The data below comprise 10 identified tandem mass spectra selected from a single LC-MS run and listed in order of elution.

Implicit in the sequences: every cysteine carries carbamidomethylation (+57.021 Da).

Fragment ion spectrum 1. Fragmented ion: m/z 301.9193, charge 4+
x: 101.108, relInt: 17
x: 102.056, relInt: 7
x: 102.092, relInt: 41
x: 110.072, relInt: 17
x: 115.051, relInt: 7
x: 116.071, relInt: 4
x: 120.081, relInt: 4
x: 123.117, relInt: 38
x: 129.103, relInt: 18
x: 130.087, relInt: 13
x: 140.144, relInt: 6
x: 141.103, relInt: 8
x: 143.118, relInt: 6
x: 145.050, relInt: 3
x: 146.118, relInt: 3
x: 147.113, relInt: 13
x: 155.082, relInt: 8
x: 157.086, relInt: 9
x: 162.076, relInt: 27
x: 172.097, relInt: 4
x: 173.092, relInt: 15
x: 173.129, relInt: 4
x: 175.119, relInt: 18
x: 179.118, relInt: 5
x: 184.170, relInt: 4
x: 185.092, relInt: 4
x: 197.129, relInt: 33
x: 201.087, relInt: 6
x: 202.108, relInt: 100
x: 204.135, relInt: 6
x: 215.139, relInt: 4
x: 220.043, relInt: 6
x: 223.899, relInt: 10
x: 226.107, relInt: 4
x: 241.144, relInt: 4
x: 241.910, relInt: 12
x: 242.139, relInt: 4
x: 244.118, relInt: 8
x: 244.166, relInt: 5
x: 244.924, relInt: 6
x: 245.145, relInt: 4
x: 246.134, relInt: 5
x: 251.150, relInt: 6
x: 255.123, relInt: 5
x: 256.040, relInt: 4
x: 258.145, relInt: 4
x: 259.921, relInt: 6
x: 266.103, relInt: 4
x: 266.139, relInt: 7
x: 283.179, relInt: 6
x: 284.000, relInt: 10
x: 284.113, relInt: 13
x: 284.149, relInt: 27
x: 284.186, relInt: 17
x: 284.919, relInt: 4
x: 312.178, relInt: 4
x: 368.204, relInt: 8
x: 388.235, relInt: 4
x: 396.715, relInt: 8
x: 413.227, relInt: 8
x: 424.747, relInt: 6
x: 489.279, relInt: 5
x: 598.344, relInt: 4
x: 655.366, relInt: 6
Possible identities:
  VAELHK(+114.04)THR [0.90]
Formula: C51H85N19O15
Mass error: +0.7 ppm
Taxon: Homo sapiens
Measured neutral mass: 1203.648 Da
What each peak is:
  175.119 y_1
  312.178 y_2
  413.227 y_3
  655.366 y_4
  143.118 a_2
  102.056 imm E
  110.072 imm H

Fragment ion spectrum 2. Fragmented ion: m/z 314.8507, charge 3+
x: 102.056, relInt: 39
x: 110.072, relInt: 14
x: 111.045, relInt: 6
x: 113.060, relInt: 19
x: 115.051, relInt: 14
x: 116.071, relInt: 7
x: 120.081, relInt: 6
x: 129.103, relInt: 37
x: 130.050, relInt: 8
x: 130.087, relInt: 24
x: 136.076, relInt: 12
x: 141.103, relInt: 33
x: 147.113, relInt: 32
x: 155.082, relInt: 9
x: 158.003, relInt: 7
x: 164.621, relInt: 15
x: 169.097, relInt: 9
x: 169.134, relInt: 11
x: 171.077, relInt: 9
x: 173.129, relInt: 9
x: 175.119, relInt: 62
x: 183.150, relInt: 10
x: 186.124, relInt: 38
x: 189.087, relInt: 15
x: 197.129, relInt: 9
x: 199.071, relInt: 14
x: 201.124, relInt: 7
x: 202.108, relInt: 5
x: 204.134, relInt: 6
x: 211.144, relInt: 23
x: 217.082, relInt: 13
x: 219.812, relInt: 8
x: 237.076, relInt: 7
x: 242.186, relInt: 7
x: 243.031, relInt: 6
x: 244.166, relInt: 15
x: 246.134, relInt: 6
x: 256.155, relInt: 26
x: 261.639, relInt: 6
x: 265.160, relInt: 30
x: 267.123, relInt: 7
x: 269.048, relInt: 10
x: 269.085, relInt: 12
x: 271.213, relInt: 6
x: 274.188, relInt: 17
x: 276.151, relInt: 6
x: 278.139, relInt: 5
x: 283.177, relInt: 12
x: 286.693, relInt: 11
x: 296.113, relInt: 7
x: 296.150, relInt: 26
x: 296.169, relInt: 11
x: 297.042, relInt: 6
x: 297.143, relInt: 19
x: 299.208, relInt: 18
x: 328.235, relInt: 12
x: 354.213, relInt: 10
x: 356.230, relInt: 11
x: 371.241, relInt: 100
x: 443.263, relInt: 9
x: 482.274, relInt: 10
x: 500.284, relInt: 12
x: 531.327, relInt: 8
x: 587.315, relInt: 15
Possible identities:
  K(+114.04)LSEPVR [0.99]
Formula: C40H71N13O13
Mass error: +0.9 ppm
Taxon: Homo sapiens
Measured neutral mass: 941.530 Da
What each peak is:
  175.119 y_1
  274.188 y_2
  371.241 y_3
  186.124 y_3^2+
  500.284 y_4
  587.315 y_5
  356.230 b_2
  443.263 b_3
  354.213 y_3-NH3
  482.274 y_4-H2O
  278.139 b_4-NH3^2+
  328.235 a_2
  102.056 imm E

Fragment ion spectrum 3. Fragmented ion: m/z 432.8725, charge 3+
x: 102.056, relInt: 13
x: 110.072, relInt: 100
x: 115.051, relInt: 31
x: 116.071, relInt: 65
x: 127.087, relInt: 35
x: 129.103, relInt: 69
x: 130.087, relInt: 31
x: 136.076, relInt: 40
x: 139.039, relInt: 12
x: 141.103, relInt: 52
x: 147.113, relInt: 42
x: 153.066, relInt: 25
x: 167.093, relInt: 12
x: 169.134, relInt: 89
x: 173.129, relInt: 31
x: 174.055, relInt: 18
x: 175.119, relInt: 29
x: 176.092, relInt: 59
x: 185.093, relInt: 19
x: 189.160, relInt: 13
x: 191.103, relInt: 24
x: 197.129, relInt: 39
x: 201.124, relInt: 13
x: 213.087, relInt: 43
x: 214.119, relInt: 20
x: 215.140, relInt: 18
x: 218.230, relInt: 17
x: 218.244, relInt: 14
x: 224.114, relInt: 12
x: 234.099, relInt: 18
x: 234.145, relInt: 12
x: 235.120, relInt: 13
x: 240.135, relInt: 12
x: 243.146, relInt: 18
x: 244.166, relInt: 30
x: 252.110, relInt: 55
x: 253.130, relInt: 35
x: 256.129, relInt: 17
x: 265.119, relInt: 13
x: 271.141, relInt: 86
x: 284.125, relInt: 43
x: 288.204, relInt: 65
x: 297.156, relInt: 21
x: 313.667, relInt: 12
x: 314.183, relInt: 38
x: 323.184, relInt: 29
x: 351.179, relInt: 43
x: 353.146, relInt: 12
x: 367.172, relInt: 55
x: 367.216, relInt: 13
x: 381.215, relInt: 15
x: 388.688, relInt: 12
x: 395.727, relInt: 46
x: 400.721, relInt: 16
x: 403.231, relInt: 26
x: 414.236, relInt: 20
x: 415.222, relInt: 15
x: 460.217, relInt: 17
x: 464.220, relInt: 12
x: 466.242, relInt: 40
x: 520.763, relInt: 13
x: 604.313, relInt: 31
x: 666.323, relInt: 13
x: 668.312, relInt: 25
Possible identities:
  AK(+114.04)PDASM(+15.99)VGGHP [0.90]
Formula: C53H85N17O19S
Mass error: +2.2 ppm
Taxon: Homo sapiens
Measured neutral mass: 1295.596 Da
What each peak is:
  116.071 y_1
  253.130 y_2
  367.172 y_4
  466.242 y_5
  314.183 b_2
  235.120 y_2-H2O
  297.156 b_2-NH3
  666.323 b_6-H2O
  110.072 imm H

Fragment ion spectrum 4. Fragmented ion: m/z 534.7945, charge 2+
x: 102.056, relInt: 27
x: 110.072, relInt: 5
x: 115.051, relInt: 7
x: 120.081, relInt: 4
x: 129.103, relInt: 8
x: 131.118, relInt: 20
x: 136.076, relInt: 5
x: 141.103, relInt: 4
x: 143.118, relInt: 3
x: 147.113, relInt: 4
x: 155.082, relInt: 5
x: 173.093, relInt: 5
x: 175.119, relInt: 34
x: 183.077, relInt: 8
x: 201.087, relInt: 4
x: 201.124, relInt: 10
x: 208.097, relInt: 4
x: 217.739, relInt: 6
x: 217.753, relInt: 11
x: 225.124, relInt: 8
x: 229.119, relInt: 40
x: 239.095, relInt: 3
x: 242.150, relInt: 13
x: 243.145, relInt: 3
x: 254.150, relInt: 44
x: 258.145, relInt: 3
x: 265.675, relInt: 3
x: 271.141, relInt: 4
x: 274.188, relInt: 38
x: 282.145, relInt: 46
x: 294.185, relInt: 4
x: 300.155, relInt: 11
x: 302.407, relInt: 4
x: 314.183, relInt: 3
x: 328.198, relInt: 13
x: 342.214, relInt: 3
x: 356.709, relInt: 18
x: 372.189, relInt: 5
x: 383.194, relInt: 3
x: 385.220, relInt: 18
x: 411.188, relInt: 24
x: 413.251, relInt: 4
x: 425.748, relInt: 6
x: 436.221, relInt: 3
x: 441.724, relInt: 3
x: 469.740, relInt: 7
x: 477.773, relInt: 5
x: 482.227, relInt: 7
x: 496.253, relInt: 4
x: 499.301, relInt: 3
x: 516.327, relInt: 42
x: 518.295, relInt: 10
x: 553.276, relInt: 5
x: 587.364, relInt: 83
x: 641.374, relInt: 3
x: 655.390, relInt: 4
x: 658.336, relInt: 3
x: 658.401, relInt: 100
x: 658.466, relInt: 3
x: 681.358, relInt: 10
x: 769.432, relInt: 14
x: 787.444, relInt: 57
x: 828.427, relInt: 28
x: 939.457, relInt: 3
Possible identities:
  (-17.03)-QAVEAAK(+114.04)VR [0.99]
Formula: C45H77N15O15
Mass error: +2.0 ppm
Taxon: Homo sapiens
Measured neutral mass: 1067.574 Da
What each peak is:
  175.119 y_1
  274.188 y_2
  516.327 y_3
  587.364 y_4
  294.185 y_4^2+
  658.401 y_5
  787.444 y_6
  183.077 b_2
  282.145 b_3
  411.188 b_4
  482.227 b_5
  499.301 y_3-NH3
  641.374 y_5-NH3
  769.432 y_6-H2O
  385.220 y_6-H2O^2+
  155.082 a_2
  254.150 a_3
  383.194 a_4
  173.093 internal EA-CO
  201.087 internal EA
  201.124 internal VE-CO
  229.119 internal VE
  300.155 internal AVE
  314.183 internal AK(+114.04)
  342.214 internal K(+114.04)V
  413.251 internal AK(+114.04)V
  102.056 imm E

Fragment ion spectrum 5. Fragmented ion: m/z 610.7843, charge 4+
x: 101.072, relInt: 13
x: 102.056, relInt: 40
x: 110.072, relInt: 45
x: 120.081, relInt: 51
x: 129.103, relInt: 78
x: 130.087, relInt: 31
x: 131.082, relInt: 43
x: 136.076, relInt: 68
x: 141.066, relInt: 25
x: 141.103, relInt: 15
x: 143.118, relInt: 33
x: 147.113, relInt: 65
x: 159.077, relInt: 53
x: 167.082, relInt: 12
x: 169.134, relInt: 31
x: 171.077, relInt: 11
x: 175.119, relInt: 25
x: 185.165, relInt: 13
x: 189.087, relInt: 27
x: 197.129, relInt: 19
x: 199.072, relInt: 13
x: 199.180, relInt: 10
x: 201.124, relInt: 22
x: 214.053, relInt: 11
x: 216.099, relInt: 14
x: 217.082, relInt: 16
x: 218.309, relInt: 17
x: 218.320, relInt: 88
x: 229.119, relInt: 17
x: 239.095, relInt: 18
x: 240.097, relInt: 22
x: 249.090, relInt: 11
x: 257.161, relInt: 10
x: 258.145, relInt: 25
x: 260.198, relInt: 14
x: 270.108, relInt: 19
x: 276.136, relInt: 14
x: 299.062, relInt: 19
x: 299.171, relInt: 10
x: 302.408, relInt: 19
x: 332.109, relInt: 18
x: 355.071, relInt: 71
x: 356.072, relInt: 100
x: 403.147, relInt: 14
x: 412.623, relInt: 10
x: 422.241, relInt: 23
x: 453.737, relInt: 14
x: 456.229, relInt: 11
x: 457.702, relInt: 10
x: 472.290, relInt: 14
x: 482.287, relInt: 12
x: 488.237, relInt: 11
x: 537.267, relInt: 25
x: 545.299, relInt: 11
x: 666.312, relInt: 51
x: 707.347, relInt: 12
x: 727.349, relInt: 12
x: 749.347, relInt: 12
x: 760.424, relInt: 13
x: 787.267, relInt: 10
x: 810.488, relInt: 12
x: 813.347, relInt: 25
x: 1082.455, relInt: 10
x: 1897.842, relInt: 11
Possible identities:
  ASEDLK(+114.04)THM(+15.99)VVANTM(+15.99)EDFQK [0.90]
Formula: C101H162N28O38S2
Mass error: +1.4 ppm
Taxon: Homo sapiens
Measured neutral mass: 2439.108 Da
What each peak is:
  147.113 y_1
  422.241 y_3
  537.267 y_4
  666.312 y_5
  813.347 y_6
  457.702 y_7^2+
  159.077 b_2
  403.147 b_4
  129.103 y_1-H2O
  130.087 y_1-NH3
  257.161 y_2-H2O
  258.145 y_2-NH3
  749.347 y_6-CH4SO
  1082.455 y_9-NH3
  141.066 b_2-H2O
  270.108 b_3-H2O
  131.082 a_2
  332.109 internal SED
  101.072 imm Q
  102.056 imm E
  110.072 imm H
  120.081 imm F

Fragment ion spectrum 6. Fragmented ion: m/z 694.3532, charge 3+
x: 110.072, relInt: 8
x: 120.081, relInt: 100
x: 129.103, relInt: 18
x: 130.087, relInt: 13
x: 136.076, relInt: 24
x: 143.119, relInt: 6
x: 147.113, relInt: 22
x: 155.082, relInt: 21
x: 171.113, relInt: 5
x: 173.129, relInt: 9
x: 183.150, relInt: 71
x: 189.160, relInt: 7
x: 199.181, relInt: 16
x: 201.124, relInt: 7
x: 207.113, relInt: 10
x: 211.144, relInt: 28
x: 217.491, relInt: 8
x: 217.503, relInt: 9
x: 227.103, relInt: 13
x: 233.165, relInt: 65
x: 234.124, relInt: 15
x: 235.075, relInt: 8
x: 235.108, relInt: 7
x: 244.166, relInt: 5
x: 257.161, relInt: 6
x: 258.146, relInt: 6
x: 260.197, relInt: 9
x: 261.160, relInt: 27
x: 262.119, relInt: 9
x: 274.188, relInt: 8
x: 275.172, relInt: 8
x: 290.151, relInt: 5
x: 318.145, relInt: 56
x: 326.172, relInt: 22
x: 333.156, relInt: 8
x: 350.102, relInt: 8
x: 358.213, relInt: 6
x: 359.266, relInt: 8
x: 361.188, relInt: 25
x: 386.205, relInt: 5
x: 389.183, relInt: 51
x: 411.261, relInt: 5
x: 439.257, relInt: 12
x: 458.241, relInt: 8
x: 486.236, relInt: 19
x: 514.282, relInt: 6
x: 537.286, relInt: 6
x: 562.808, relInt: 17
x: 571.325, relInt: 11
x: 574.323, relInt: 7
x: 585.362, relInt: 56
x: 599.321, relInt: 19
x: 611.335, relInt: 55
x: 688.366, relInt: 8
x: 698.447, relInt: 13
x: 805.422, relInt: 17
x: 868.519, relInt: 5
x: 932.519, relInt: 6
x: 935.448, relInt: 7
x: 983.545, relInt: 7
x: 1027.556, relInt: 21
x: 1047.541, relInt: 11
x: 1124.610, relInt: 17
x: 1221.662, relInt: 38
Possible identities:
  FSK(+114.04)ELDTVDSM(+15.99)IPEVIK [0.99]
Formula: C91H149N21O32S
Mass error: -1.0 ppm
Taxon: Homo sapiens
Measured neutral mass: 2080.038 Da
What each peak is:
  147.113 y_1
  260.197 y_2
  359.266 y_3
  585.362 y_5
  698.447 y_6
  932.519 y_8
  1047.541 y_9
  235.108 b_2
  935.448 b_7
  129.103 y_1-H2O
  130.087 y_1-NH3
  868.519 y_8-CH4SO
  983.545 y_9-CH4SO
  207.113 a_2
  326.172 internal PEV
  350.102 internal DSM(+15.99)
  439.257 internal IPEV
  120.081 imm F

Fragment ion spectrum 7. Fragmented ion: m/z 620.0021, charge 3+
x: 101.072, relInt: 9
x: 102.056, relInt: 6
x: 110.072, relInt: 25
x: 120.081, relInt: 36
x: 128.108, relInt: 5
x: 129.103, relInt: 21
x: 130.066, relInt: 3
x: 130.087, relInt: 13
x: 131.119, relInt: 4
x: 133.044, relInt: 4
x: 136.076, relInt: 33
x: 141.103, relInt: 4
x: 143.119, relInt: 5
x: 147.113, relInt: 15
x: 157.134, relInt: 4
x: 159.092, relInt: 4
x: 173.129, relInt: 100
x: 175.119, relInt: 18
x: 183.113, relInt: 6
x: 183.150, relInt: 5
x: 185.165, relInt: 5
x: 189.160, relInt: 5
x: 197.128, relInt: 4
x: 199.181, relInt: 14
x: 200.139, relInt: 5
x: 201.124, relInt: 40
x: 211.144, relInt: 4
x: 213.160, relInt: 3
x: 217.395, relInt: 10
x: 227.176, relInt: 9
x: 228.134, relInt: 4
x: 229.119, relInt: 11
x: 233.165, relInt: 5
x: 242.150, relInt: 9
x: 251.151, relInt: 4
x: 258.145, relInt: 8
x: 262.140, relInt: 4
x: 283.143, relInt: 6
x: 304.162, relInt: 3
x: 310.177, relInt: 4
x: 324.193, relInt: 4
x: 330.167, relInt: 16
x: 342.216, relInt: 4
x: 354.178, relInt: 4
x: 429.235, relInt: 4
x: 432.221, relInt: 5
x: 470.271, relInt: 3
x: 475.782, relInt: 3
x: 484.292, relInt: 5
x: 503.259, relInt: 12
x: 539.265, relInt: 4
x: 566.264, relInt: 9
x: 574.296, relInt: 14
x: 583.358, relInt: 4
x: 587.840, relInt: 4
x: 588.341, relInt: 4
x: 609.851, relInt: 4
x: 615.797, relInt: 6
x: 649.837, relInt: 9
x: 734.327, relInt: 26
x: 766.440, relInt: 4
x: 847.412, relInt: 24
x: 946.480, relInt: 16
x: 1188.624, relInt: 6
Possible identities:
  SIEVLQK(+114.04)VLCAAQER [0.99]
Formula: C78H136N24O26S
Mass error: +3.6 ppm
Measured neutral mass: 1856.984 Da
What each peak is:
  175.119 y_1
  304.162 y_2
  432.221 y_3
  503.259 y_4
  574.296 y_5
  734.327 y_6
  847.412 y_7
  946.480 y_8
  1188.624 y_9
  201.124 b_2
  330.167 b_3
  429.235 b_4
  649.837 y_10-H2O^2+
  183.113 b_2-H2O
  173.129 a_2
  185.165 internal VL-CO
  213.160 internal VL
  229.119 internal EV
  242.150 internal LQ
  342.216 internal K(+114.04)V
  470.271 internal QK(+114.04)V
  484.292 internal LQK(+114.04)
  583.358 internal VLQK(+114.04)
  101.072 imm Q
  102.056 imm E
  133.044 imm C(cam)

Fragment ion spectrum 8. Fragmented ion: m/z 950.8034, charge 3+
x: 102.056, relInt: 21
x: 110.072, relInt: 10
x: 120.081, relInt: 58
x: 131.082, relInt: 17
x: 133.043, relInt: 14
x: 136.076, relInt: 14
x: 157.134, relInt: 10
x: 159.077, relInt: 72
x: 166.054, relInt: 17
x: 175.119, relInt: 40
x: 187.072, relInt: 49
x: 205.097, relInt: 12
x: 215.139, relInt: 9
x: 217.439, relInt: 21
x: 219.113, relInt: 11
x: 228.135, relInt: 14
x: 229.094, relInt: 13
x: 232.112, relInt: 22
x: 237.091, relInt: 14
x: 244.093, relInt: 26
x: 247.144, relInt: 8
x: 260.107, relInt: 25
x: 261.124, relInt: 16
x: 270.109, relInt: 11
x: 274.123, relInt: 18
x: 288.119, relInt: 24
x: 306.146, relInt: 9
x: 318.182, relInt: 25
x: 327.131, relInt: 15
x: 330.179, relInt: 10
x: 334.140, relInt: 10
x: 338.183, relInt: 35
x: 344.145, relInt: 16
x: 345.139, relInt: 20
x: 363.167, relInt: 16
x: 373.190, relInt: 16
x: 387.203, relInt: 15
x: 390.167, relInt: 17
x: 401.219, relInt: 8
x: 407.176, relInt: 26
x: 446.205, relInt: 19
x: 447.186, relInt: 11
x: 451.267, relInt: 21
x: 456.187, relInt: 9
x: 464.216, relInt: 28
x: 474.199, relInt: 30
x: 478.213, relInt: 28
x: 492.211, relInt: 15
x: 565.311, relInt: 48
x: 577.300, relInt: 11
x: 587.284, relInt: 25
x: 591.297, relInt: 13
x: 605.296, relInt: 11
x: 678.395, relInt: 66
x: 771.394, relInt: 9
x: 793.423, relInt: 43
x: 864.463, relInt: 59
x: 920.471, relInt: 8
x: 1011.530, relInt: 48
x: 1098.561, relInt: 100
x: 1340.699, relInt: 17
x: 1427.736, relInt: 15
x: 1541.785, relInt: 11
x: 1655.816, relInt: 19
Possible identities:
  TGEGFLCVFAINNSK(+114.04)SFADINLYR [0.99]
Formula: C127H192N34O39S
Mass error: +2.7 ppm
Taxon: Homo sapiens
Measured neutral mass: 2849.388 Da
What each peak is:
  175.119 y_1
  338.183 y_2
  451.267 y_3
  565.311 y_4
  678.395 y_5
  793.423 y_6
  864.463 y_7
  1011.530 y_8
  1098.561 y_9
  1340.699 y_10
  1427.736 y_11
  1541.785 y_12
  771.394 y_12^2+
  1655.816 y_13
  920.471 y_15^2+
  159.077 b_2
  288.119 b_3
  345.139 b_4
  492.211 b_5
  605.296 b_6
  270.109 b_3-H2O
  327.131 b_4-H2O
  474.199 b_5-H2O
  587.284 b_6-H2O
  131.082 a_2
  464.216 a_5
  577.300 a_6
  187.072 internal GE
  205.097 internal GF
  219.113 internal FA
  228.135 internal IN
  229.094 internal NN
  232.112 internal CV-CO
  244.093 internal GEG
  247.144 internal VF
  260.107 internal CV
  274.123 internal LC
  306.146 internal SFA
  318.182 internal GFL
  330.179 internal SK(+114.04)
  334.140 internal EGF
  373.190 internal LCV
  407.176 internal CVF
  478.213 internal GFLC
  102.056 imm E
  120.081 imm F
  133.043 imm C(cam)
  136.076 imm Y

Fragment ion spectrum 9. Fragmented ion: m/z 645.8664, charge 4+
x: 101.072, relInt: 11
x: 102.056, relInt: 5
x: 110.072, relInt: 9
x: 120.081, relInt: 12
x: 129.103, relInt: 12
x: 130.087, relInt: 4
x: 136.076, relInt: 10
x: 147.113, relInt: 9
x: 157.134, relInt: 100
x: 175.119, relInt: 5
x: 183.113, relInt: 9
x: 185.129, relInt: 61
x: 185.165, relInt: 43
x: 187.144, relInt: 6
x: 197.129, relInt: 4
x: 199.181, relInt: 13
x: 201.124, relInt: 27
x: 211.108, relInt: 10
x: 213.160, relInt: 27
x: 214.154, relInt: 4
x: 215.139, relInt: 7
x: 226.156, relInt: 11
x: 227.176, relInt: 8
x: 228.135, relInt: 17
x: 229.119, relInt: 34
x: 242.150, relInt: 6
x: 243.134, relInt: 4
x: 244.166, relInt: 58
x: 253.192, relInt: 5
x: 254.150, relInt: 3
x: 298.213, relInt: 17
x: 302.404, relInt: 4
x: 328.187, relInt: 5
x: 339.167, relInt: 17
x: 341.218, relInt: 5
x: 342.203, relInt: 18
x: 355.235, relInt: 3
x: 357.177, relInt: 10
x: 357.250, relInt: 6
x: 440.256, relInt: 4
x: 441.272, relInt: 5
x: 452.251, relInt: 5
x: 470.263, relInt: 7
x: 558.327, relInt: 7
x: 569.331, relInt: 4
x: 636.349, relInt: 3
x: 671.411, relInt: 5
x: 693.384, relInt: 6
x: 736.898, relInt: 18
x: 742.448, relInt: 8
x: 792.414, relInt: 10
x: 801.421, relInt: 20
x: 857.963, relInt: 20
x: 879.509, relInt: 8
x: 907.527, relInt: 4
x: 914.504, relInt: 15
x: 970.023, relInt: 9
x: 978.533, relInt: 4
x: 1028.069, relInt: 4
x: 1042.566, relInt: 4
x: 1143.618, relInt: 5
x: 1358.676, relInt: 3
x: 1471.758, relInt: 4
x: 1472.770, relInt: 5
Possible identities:
  ALLVEVQLLESK(+114.04)TYHALSNLPK [0.99]
Formula: C117H194N30O35
Mass error: +1.6 ppm
Taxon: Homo sapiens
Measured neutral mass: 2579.436 Da
What each peak is:
  147.113 y_1
  244.166 y_2
  357.250 y_3
  558.327 y_5
  671.411 y_6
  742.448 y_7
  879.509 y_8
  440.256 y_8^2+
  1042.566 y_9
  1143.618 y_10
  693.384 y_11^2+
  736.898 y_12^2+
  801.421 y_13^2+
  857.963 y_14^2+
  914.504 y_15^2+
  978.533 y_16^2+
  1028.069 y_17^2+
  185.129 b_2
  298.213 b_3
  129.103 y_1-H2O
  130.087 y_1-NH3
  226.156 y_2-H2O
  792.414 y_13-H2O^2+
  970.023 y_16-NH3^2+
  157.134 a_2
  183.113 internal LS-H2O
  185.165 internal LV-CO
  199.181 internal LL-CO
  201.124 internal LS
  211.108 internal VE-H2O
  213.160 internal LV
  214.154 internal QL-CO
  215.139 internal LE-CO
  227.176 internal LL
  228.135 internal VQ
  229.119 internal VE
  242.150 internal QL
  243.134 internal LE
  328.187 internal VEV
  339.167 internal EVQ-H2O
  341.218 internal VQL
  342.203 internal LVE
  355.235 internal QLL
  357.177 internal EVQ
  441.272 internal LVEV
  470.263 internal EVQL
  101.072 imm Q
  102.056 imm E
  110.072 imm H
  136.076 imm Y

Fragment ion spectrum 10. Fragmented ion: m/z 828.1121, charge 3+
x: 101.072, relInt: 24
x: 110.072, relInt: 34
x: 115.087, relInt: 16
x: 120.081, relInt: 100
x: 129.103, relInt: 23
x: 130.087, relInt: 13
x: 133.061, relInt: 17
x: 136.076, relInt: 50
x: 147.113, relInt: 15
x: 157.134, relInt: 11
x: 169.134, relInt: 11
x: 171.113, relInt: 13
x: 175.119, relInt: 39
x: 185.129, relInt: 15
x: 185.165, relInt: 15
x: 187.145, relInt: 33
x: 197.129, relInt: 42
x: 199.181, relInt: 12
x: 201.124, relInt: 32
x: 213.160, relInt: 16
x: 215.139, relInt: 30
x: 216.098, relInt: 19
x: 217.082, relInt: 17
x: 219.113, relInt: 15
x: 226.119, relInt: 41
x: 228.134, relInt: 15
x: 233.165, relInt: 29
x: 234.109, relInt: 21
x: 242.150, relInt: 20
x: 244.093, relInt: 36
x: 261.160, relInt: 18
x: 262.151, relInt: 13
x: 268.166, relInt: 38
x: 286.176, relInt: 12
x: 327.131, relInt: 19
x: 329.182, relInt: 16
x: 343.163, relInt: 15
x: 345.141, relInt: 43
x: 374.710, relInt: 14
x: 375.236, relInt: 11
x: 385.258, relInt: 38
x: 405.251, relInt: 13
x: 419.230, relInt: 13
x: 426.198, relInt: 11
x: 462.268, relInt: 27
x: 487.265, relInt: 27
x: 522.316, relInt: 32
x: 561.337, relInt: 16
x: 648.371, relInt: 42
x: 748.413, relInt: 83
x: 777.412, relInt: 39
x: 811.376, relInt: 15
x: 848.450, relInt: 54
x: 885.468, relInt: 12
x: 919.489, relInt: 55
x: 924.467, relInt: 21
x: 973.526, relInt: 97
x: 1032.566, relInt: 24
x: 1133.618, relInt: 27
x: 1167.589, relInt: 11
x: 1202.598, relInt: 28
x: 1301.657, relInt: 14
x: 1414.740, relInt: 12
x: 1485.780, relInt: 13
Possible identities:
  LTAFVAEDK(+114.04)FITLAAESVSLSR [0.99]
Formula: C111H180N28O36
Mass error: +1.2 ppm
Taxon: Homo sapiens
Measured neutral mass: 2481.314 Da
What each peak is:
  175.119 y_1
  262.151 y_2
  375.236 y_3
  462.268 y_4
  561.337 y_5
  648.371 y_6
  777.412 y_7
  848.450 y_8
  919.489 y_9
  1032.566 y_10
  1133.618 y_11
  215.139 b_2
  286.176 b_3
  197.129 b_2-H2O
  268.166 b_3-H2O
  187.145 a_2
  419.230 internal TAFV
  120.081 imm F

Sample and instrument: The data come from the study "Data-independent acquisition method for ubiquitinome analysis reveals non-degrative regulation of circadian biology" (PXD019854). The sample comes from Homo sapiens. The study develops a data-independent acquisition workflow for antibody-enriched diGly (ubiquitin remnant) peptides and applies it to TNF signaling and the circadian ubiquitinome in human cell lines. Conditions of this sample: strain: U2OS; material: cells; treatment: MG132 (proteasome inhibitor); dose: 10 µM; time: 4 h; medium: DMEM with 10% fetal bovine serum; extract: diGly (K-ε-GG) antibody enrichment; fraction: pool P1. The sample was digested using trypsin. Peptides were fragmented with HCD and the spectra were recorded on Q Exactive.